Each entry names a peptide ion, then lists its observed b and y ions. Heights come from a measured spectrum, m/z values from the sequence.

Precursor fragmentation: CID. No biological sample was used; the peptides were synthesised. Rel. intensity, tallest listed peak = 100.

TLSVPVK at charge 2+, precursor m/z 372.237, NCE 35
- 215.139 | 49 [b2]
- 221.655 | 1 [y4++]
- 246.181 | 1 [y2]
- 265.171 | 1 [y5++]
- 302.171 | 2 [b3]
- 321.713 | 1 [y6++]
- 343.234 | 8 [y3]
- 401.239 | 1 [b4]
- 442.302 | 5 [y4]
- 498.292 | 1 [b5]
- 529.334 | 100 [y5]
- 597.361 | 1 [b6]
- 642.419 | 2 [y6]

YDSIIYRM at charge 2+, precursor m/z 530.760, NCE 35
- 150.058 | 1 [y1]
- 279.098 | 36 [b2]
- 291.657 | 1 [y4++]
- 306.159 | 14 [y2]
- 348.199 | 7 [y5++]
- 366.130 | 12 [b3]
- 391.715 | 5 [y6++]
- 449.229 | 1 [y7++]
- 456.235 | 19 [b7++]
- 469.223 | 66 [y3]
- 479.214 | 19 [b4]
- 582.307 | 100 [y4]
- 592.298 | 16 [b5]
- 695.391 | 15 [y5]
- 755.361 | 5 [b6]
- 782.423 | 63 [y6]
- 897.450 | 4 [y7]
- 911.462 | 16 [b7]

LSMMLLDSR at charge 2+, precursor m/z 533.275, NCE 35
- 175.119 | 2 [y1]
- 201.123 | 14 [b2]
- 262.151 | 31 [y2]
- 302.177 | 1 [y5++]
- 332.164 | 15 [b3]
- 367.697 | 1 [y6++]
- 377.178 | 57 [y3]
- 433.217 | 53 [y7++]
- 463.204 | 26 [b4]
- 476.733 | 3 [y8++]
- 490.262 | 100 [y4]
- 576.288 | 36 [b5]
- 603.346 | 87 [y5]
- 689.372 | 28 [b6]
- 734.387 | 59 [y6]
- 804.399 | 21 [b7]
- 865.427 | 65 [y7]
- 891.431 | 2 [b8]
- 952.459 | 15 [y8]

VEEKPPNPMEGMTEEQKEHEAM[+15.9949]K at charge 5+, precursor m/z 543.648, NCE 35
- 183.096 | 6 [y3++]
- 211.100 | 3 [y5+++]
- 229.118 | 58 [b2]
- 254.115 | 4 [y6+++]
- 292.158 | 4 [b5++]
- 294.148 | 6 [y2]
- 296.813 | 5 [y7+++]
- 316.147 | 7 [y5++]
- 339.499 | 5 [y8+++]
- 358.161 | 17 [b3]
- 365.185 | 8 [y3]
- 382.513 | 5 [y9+++]
- 397.706 | 26 [b7++]
- 425.528 | 5 [y10+++]
- 446.232 | 25 [b8++]
- 459.210 | 32 [y11+++]
- 486.256 | 23 [b4]
- 494.228 | 16 [y4]
- 511.752 | 32 [b9++]
- 521.897 | 49 [y13+++]
- 564.912 | 21 [y14+++]
- 573.266 | 22 [y9++]
- 576.274 | 10 [b10++]
- 583.309 | 1 [b5]
- 604.784 | 39 [b11++]
- 608.592 | 17 [y15+++]
- 631.287 | 8 [y5]
- 637.788 | 44 [y10++]
- 652.301 | 9 [b17+++]
- 670.305 | 23 [b12++]
- 680.361 | 9 [b6]
- 688.312 | 53 [y11++]
- 695.315 | 12 [b18+++]
- 711.308 | 15 [y18+++]
- 720.828 | 13 [b13++]
- 743.659 | 100 [y19+++]
- 753.832 | 7 [y12++]
- 782.343 | 24 [y13++]
- 785.350 | 9 [b14++]
- 786.357 | 2 [y20+++]
- 794.404 | 28 [b7]
- 807.695 | 2 [b21+++]
- 846.864 | 75 [y14++]
- 856.707 | 2 [b22+++]
- 872.386 | 2 [y22+++]
- 888.424 | 1 [y7]
- 891.457 | 4 [b8]
- 912.384 | 12 [y15++]
- 960.910 | 9 [y16++]
- 1016.483 | 1 [y8]
- 1042.469 | 2 [b18++]
- 1066.458 | 3 [y18++]
- 1151.540 | 1 [b10]
- 1208.562 | 1 [b11]
- 1243.553 | 1 [y21++]

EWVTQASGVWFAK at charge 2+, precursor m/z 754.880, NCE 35
- 218.150 | 2 [y2]
- 316.129 | 11 [b2]
- 354.197 | 1 [y6++]
- 365.218 | 25 [y3]
- 415.198 | 11 [b3]
- 433.232 | 1 [y8++]
- 497.261 | 3 [y9++]
- 516.245 | 6 [b4]
- 547.785 | 14 [y10++]
- 551.298 | 83 [y4]
- 597.319 | 5 [y11++]
- 644.304 | 13 [b5]
- 650.366 | 9 [y5]
- 690.359 | 2 [y12++]
- 707.388 | 51 [y6]
- 715.341 | 19 [b6]
- 794.420 | 86 [y7]
- 802.373 | 10 [b7]
- 859.394 | 3 [b8]
- 865.457 | 100 [y8]
- 958.463 | 29 [b9]
- 993.515 | 35 [y9]
- 1094.563 | 73 [y10]
- 1144.542 | 14 [b10]
- 1193.631 | 23 [y11]
- 1291.611 | 7 [b11]
- 1362.648 | 7 [b12]
- 1379.711 | 1 [y12]

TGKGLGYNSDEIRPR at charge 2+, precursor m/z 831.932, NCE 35
- 272.172 | 18 [y2]
- 287.171 | 3 [b3]
- 339.184 | 1 [b7++]
- 344.193 | 5 [b4]
- 396.206 | 1 [b8++]
- 428.273 | 5 [y3]
- 436.733 | 1 [y7++]
- 457.277 | 10 [b5]
- 497.235 | 2 [b10++]
- 514.298 | 21 [b6]
- 541.357 | 41 [y4]
- 561.757 | 1 [b11++]
- 575.286 | 3 [y9++]
- 603.797 | 6 [y10++]
- 618.299 | 2 [b12++]
- 660.339 | 8 [y11++]
- 670.399 | 100 [y5]
- 677.362 | 12 [b7]
- 688.849 | 37 [y12++]
- 696.349 | 2 [b13++]
- 744.876 | 13 [b14++]
- 752.897 | 12 [y13++]
- 781.408 | 6 [y14++]
- 785.426 | 8 [y6]
- 791.405 | 12 [b8]
- 872.458 | 7 [y7]
- 878.437 | 4 [b9]
- 986.501 | 7 [y8]
- 993.464 | 77 [b10]
- 1122.506 | 22 [b11]
- 1149.565 | 5 [y9]
- 1206.586 | 10 [y10]
- 1235.590 | 6 [b12]
- 1319.670 | 3 [y11]
- 1376.692 | 5 [y12]
- 1391.691 | 22 [b13]
- 1488.744 | 4 [b14]
- 1561.808 | 1 [y14]

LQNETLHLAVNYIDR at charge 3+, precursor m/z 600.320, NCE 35
- 175.119 | 1 [y1]
- 202.119 | 1 [y3++]
- 242.150 | 7 [b2]
- 283.650 | 1 [y4++]
- 290.146 | 1 [y2]
- 340.672 | 1 [y5++]
- 356.193 | 1 [b3]
- 390.206 | 1 [y6++]
- 403.230 | 3 [y3]
- 418.717 | 3 [b7++]
- 425.725 | 1 [y7++]
- 475.259 | 2 [b8++]
- 482.267 | 1 [y8++]
- 485.235 | 1 [b4]
- 510.777 | 3 [b9++]
- 550.796 | 4 [y9++]
- 560.311 | 2 [b10++]
- 566.293 | 4 [y4]
- 586.283 | 1 [b5]
- 607.338 | 1 [y10++]
- 617.333 | 1 [b11++]
- 657.862 | 3 [y11++]
- 680.336 | 8 [y5]
- 699.367 | 2 [b6]
- 722.383 | 5 [y12++]
- 755.407 | 1 [b13++]
- 779.405 | 100 [y6]
- 812.920 | 1 [b14++]
- 836.426 | 3 [b7]
- 843.434 | 6 [y14++]
- 850.442 | 6 [y7]
- 949.510 | 1 [b8]
- 963.526 | 2 [y8]
- 1020.547 | 1 [b9]
- 1100.585 | 1 [y9]
- 1119.616 | 1 [b10]
- 1213.669 | 1 [y10]
- 1233.659 | 1 [b11]
- 1314.716 | 1 [y11]
- 1396.722 | 1 [b12]
- 1443.759 | 1 [y12]

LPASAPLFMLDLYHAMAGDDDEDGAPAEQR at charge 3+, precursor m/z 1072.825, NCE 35
- 303.178 | 1 [y2]
- 369.213 | 1 [b4]
- 422.201 | 3 [y8++]
- 432.220 | 1 [y3]
- 440.250 | 6 [b5]
- 503.257 | 1 [y4]
- 537.303 | 1 [b6]
- 544.236 | 1 [y10++]
- 600.310 | 16 [y5]
- 650.387 | 1 [b7]
- 659.263 | 1 [y12++]
- 671.347 | 2 [y6]
- 723.292 | 1 [y14++]
- 728.369 | 14 [y7]
- 785.410 | 3 [b14++]
- 797.456 | 1 [b8]
- 820.929 | 5 [b15++]
- 824.331 | 1 [y16++]
- 843.396 | 4 [y8]
- 886.449 | 2 [b16++]
- 892.861 | 4 [y17++]
- 921.968 | 2 [b17++]
- 928.496 | 1 [b9]
- 950.478 | 2 [b18++]
- 972.438 | 8 [y9]
- 974.392 | 3 [y18++]
- 1007.992 | 4 [b19++]
- 1030.934 | 6 [y19++]
- 1041.580 | 2 [b10]
- 1065.505 | 1 [b20++]
- 1087.465 | 5 [y10]
- 1088.448 | 4 [y20++]
- 1123.019 | 2 [b21++]
- 1144.990 | 3 [y21++]
- 1156.607 | 3 [b11]
- 1187.540 | 2 [b22++]
- 1202.492 | 7 [y11]
- 1210.510 | 7 [y22++]
- 1245.054 | 12 [b23++]
- 1269.691 | 1 [b12]
- 1273.564 | 4 [b24++]
- 1284.044 | 6 [y23++]
- 1309.083 | 8 [b25++]
- 1317.519 | 3 [y12]
- 1340.586 | 1 [y24++]
- 1357.609 | 23 [b26++]
- 1374.540 | 8 [y13]
- 1389.113 | 100 [y25++]
- 1393.128 | 1 [b27++]
- 1424.631 | 12 [y26++]
- 1432.755 | 2 [b13]
- 1445.578 | 6 [y14]
- 1457.649 | 3 [b28++]
- 1468.147 | 16 [y27++]
- 1503.666 | 21 [y28++]
- 1521.678 | 1 [b29++]
- 1552.192 | 1 [y29++]
- 1569.813 | 1 [b14]
- 1576.618 | 5 [y15]
- 1640.850 | 1 [b15]
- 1647.655 | 4 [y16]
- 1771.891 | 1 [b16]
- 1784.714 | 1 [y17]
- 1842.928 | 1 [b17]
- 1899.950 | 1 [b18]
- 1947.777 | 1 [y18]

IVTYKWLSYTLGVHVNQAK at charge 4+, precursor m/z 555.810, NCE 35
- 213.160 | 46 [b2]
- 218.150 | 1 [y2]
- 280.164 | 4 [y5++]
- 284.828 | 2 [y8+++]
- 303.186 | 1 [b5++]
- 314.207 | 5 [b3]
- 322.522 | 1 [y9+++]
- 346.208 | 1 [y3]
- 348.693 | 5 [y6++]
- 356.205 | 4 [y10+++]
- 396.226 | 2 [b6++]
- 398.227 | 3 [y7++]
- 410.559 | 17 [y11+++]
- 426.738 | 13 [y8++]
- 439.570 | 13 [y12+++]
- 452.768 | 7 [b7++]
- 460.251 | 7 [y4]
- 477.265 | 7 [y13+++]
- 477.271 | 7 [b4]
- 483.280 | 22 [y9++]
- 496.284 | 7 [b8++]
- 533.804 | 100 [y10++]
- 539.291 | 12 [y14+++]
- 559.320 | 3 [y5]
- 581.990 | 18 [y15+++]
- 587.663 | 2 [b15+++]
- 605.366 | 3 [b5]
- 615.336 | 43 [y11++]
- 625.677 | 1 [b16+++]
- 636.344 | 13 [y16+++]
- 658.852 | 53 [y12++]
- 668.363 | 4 [b17+++]
- 684.882 | 3 [b11++]
- 692.042 | 9 [b18+++]
- 696.379 | 6 [y6]
- 713.392 | 3 [b12++]
- 715.394 | 10 [y13++]
- 791.445 | 5 [b6]
- 795.447 | 1 [y7]
- 808.433 | 10 [y14++]
- 831.456 | 1 [b14++]
- 852.469 | 2 [y8]
- 904.529 | 4 [b7]
- 938.012 | 1 [b16++]
- 965.553 | 1 [y9]
- 991.561 | 4 [b8]
- 1004.536 | 1 [y17++]
- 1037.560 | 1 [b18++]
- 1066.600 | 1 [y10]
- 1154.625 | 1 [b9]
- 1255.672 | 1 [b10]

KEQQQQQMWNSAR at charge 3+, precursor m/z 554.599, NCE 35
- 167.098 | 1 [y3++]
- 175.119 | 2 [y1]
- 224.119 | 1 [y4++]
- 246.156 | 3 [y2]
- 258.145 | 3 [b2]
- 317.159 | 13 [y5++]
- 321.664 | 7 [b5++]
- 333.188 | 12 [y3]
- 382.679 | 15 [y6++]
- 385.693 | 24 [b6++]
- 386.203 | 16 [b3]
- 447.231 | 57 [y4]
- 449.723 | 64 [b7++]
- 510.738 | 17 [y8++]
- 514.262 | 12 [b4]
- 515.243 | 79 [b8++]
- 574.767 | 7 [y9++]
- 608.282 | 31 [b9++]
- 633.310 | 100 [y5]
- 638.796 | 11 [y10++]
- 642.321 | 13 [b5]
- 665.304 | 12 [b10++]
- 702.826 | 4 [y11++]
- 708.820 | 4 [b11++]
- 744.338 | 4 [b12++]
- 764.351 | 56 [y6]
- 767.347 | 2 [y12++]
- 770.379 | 13 [b6]
- 892.409 | 18 [y7]
- 898.438 | 12 [b7]
- 1020.468 | 1 [y8]
- 1029.478 | 7 [b8]
- 1215.557 | 1 [b9]

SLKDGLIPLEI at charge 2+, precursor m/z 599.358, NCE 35
- 201.123 | 1 [b2]
- 251.137 | 1 [b5++]
- 261.145 | 3 [y2]
- 329.218 | 1 [b3]
- 364.221 | 1 [b7++]
- 374.229 | 1 [y3]
- 412.747 | 1 [b8++]
- 444.245 | 1 [b4]
- 471.281 | 95 [y4]
- 499.300 | 1 [y9++]
- 501.267 | 1 [b5]
- 533.811 | 28 [b10++]
- 584.365 | 9 [y5]
- 614.351 | 10 [b6]
- 697.449 | 1 [y6]
- 727.435 | 100 [b7]
- 754.471 | 1 [y7]
- 824.488 | 1 [b8]
- 869.498 | 3 [y8]
- 937.572 | 7 [b9]
- 997.593 | 6 [y9]
- 1066.614 | 4 [b10]
- 1110.677 | 1 [y10]

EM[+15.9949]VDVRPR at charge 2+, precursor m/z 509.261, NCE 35
- 175.119 | 2 [y1]
- 264.174 | 76 [y4++]
- 272.172 | 12 [y2]
- 277.085 | 4 [b2]
- 321.688 | 2 [y5++]
- 371.222 | 10 [y6++]
- 373.679 | 1 [b6++]
- 376.154 | 1 [b3]
- 422.205 | 1 [b7++]
- 428.273 | 5 [y3]
- 444.740 | 27 [y7++]
- 491.181 | 38 [b4]
- 527.341 | 100 [y4]
- 590.249 | 1 [b5]
- 642.368 | 4 [y5]
- 741.437 | 3 [y6]
- 746.350 | 5 [b6]
- 843.403 | 1 [b7]
- 888.472 | 10 [y7]

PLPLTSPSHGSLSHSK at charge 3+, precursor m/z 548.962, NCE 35
- 186.106 | 1 [y3++]
- 211.144 | 7 [b2]
- 234.145 | 1 [y2]
- 286.164 | 1 [y5++]
- 308.197 | 1 [b3]
- 358.190 | 1 [y7++]
- 371.204 | 1 [y3]
- 421.281 | 1 [b4]
- 426.720 | 1 [y8++]
- 458.236 | 1 [y4]
- 465.756 | 1 [b9++]
- 470.236 | 1 [y9++]
- 494.267 | 1 [b10++]
- 518.762 | 1 [y10++]
- 522.329 | 1 [b5]
- 537.783 | 1 [b11++]
- 562.278 | 1 [y11++]
- 571.320 | 1 [y5]
- 594.325 | 1 [b12++]
- 609.361 | 1 [b6]
- 612.802 | 3 [y12++]
- 658.352 | 1 [y6]
- 669.344 | 1 [y13++]
- 706.370 | 1 [b14++]
- 706.413 | 1 [b7]
- 715.373 | 1 [y7]
- 717.870 | 100 [y14++]
- 749.886 | 1 [b15++]
- 774.412 | 1 [y15++]
- 793.445 | 1 [b8]
- 852.432 | 1 [y8]
- 939.464 | 1 [y9]
- 1036.517 | 1 [y10]
- 1074.558 | 1 [b11]
- 1123.549 | 1 [y11]
- 1224.597 | 1 [y12]